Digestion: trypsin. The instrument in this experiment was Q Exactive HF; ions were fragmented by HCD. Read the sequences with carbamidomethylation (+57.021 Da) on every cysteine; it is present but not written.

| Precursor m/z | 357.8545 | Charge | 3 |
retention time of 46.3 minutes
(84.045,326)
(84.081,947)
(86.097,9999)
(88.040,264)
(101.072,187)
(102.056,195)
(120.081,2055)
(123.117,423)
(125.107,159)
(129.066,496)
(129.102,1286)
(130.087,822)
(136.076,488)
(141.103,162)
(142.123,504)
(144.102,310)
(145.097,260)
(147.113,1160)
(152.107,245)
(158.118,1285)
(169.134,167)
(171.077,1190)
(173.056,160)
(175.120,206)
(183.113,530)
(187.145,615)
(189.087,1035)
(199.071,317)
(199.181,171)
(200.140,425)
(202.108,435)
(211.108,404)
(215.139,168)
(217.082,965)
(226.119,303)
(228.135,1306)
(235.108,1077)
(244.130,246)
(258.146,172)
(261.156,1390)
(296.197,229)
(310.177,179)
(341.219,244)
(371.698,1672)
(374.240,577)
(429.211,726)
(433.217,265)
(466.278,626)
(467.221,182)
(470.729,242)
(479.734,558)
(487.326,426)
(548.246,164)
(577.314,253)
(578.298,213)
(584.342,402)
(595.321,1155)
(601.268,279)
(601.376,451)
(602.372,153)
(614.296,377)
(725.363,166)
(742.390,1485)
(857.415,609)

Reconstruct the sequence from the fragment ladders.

The neutral mass is 1070.542 Da for the 3+ precursor at m/z 357.8545.

y ladder from the C-terminus, baseline water + proton = 19.018:
y1 147.113: +128.095 = K
y2 310.177: +163.064 = Y
y3 466.278: +156.101 = R
y4 595.321: +129.043 = E
y5 742.390: +147.069 = F
y6 857.415: +115.025 = D
Last y -> MH+ (whole peptide): 214.13 = a mass that would fit L/I + T

Result: {214.13}DFERYK, incomplete where a mass is shown.

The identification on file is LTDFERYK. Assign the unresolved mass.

LT weighs 214.132, for the gap of 214.13.
Its calculated mass is 1070.540 Da, and the precursor gives 1070.542.

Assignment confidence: near certain
Fragment ions: 84.045: E-H2O immonium, 84.081: K-NH3 immonium, 86.097: L/I immonium, 88.040: D immonium, 102.056: E immonium, 120.081: F immonium, 129.102: y1-H2O, 130.087: y1-NH3, 136.076: Y immonium, 147.113: y1, 187.145: a2, 189.087: int. TD-CO, 199.071: int. TD-H2O, 215.139: b2, 217.082: int. TD, 310.177: y2, 371.698: y5++, 429.211: y6++, 433.217: int. FER, 466.278: y3, 470.729: y7-H2O++, 479.734: y7++, 548.246: int. DFER, 577.314: y4-H2O, 578.298: y4-NH3, 595.321: y4, 725.363: y5-NH3, 742.390: y5, 857.415: y6